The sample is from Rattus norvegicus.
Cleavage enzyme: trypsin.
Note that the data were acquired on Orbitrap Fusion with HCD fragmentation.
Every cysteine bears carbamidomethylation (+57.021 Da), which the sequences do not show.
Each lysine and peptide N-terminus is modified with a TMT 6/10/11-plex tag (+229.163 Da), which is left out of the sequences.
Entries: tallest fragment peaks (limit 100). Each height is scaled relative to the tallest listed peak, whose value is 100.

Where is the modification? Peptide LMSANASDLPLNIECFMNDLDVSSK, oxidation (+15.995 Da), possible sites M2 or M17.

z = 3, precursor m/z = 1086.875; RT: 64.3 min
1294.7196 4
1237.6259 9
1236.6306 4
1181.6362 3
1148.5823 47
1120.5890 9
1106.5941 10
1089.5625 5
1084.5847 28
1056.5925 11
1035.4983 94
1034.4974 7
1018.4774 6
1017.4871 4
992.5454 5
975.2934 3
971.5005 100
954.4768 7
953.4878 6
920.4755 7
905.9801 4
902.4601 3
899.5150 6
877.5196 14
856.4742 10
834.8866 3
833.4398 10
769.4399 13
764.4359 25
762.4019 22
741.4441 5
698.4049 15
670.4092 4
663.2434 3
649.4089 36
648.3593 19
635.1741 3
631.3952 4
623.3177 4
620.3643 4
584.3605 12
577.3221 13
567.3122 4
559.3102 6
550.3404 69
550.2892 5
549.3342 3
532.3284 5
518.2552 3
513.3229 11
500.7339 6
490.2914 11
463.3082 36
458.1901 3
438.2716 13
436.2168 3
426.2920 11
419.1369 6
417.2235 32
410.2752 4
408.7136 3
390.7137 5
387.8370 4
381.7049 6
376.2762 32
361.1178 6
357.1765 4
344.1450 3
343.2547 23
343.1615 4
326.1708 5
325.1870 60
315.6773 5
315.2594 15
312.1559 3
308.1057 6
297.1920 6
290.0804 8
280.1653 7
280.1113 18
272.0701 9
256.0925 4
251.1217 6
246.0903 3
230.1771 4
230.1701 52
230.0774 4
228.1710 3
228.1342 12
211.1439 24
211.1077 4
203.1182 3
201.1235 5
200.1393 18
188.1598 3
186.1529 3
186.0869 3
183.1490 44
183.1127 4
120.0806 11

Compatible with b5 at 762.4019, b8 at 1035.4983 and b9 at 1148.5823: M2. Not compatible: M17. Position of the modification: M2. Written out: LM(+15.99)SANASDLPLNIECFMNDLDVSSK.

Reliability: 99%
Annotated peaks: 971.5005 [b8-64]; 1035.4983 [b8]; 550.3404 [y3]; 325.1870 [internal PLN]; 230.1701 [intact tag]; 1148.5823 [b9]; 183.1490 [internal LP-28]; 463.3082 [y2]; 649.4089 [y4]; 376.2762 [y1]; 1084.5847 [b9-64]; 764.4359 [y5]; 211.1439 [internal LP]; 343.2547 [b1]; 762.4019 [b5]; 648.3593 [b4]; 280.1113 [internal CF-28]; 200.1393 [internal LN-28]; 698.4049 [b5-64]; 315.2594 [a1]; 877.5196 [y6]; 438.2716 [internal LPLN]; 577.3221 [b3]; 769.4399 [b6-64]; 584.3605 [b4-64]; 228.1342 [internal LN]; 120.0806 [imm(F)]; 426.2920 [b2-64]; 513.3229 [b3-64]; 490.2914 [b2]; 1106.5941 [y8]; 833.4398 [b6]; 856.4742 [b7-64]; 272.0701 [internal EC-18]; 1120.5890 [a9]; 1237.6259 [y9]; 290.0804 [internal EC]; 920.4755 [b7]; 308.1057 [internal CF]; 361.1178 [internal MND]; 559.3102 [b3-18]; 1018.4774 [b8-17]; 992.5454 [y7]; 326.1708 [internal DLP]; 532.3284 [y3-18]; 1089.5625 [y8-17]; 343.1615 [internal NDL]; 1017.4871 [b8-18]; 357.1765 [internal NIE]; 230.0774 [internal ND]; 567.3122 [internal PLNIE]; 620.3643 [a4]; 631.3952 [y4-18]; 1294.7196 [b11-64]; 1181.6362 [b10-64]; 458.1901 [internal NDLD]; 902.4601 [b7-18]; 186.0869 [internal AN]; 344.1450 [internal DLD]; 246.0903 [internal MN]